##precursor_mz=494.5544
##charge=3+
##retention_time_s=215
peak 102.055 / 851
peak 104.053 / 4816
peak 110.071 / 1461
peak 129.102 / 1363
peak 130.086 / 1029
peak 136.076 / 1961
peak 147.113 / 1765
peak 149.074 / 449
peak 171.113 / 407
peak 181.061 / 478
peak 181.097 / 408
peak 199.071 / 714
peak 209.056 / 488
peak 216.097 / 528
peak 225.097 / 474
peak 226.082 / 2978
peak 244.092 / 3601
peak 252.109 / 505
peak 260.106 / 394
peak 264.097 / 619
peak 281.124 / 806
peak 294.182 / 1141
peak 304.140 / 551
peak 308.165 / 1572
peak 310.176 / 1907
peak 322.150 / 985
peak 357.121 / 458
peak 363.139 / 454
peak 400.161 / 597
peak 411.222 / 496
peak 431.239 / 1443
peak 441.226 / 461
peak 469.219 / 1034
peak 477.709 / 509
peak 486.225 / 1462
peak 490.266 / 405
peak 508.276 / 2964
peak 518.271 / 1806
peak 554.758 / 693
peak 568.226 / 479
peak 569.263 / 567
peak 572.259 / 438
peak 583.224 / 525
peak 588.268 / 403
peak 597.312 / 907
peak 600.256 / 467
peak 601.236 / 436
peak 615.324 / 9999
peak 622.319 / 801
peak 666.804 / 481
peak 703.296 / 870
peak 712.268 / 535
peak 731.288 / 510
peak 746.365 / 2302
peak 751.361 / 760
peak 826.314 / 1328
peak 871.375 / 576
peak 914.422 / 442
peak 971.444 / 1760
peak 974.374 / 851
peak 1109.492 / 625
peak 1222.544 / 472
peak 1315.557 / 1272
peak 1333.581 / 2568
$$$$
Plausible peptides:
- MQNHGYENPTYK (prob. 99%)
Mods: none
Molecular formula: C64H92N18O21S
Calculated monoisotopic mass: 1480.6405 Da
Precursor mass error: +0.6 ppm
Share of listed intensity explained: 43%
Backbone bonds with an ion: 10 of 11
Order taken from the database: M1-Q2
Fragment annotation:
104.053 → M immonium
508.276 → y4
1333.581 → y11-NH3
136.076 → Y immonium
310.176 → y2
147.113 → y1
971.444 → y8
486.225 → y8²⁺
110.071 → H immonium
129.102 → y1-H2O
130.086 → y1-NH3
703.296 → a6
102.055 → E immonium
974.374 → b8
622.319 → y5
751.361 → y6
554.758 → y9²⁺
731.288 → b6
477.709 → y8-NH3²⁺
411.222 → y3
666.804 → y11-H2O²⁺
568.226 → b5
1222.544 → y10
357.121 → b3-NH3
914.422 → y7
490.266 → y4-H2O
260.106 → b2

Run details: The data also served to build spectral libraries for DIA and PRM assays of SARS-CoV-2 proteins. Enzyme used for proteolysis: trypsin. Acquired on Orbitrap Fusion Lumos.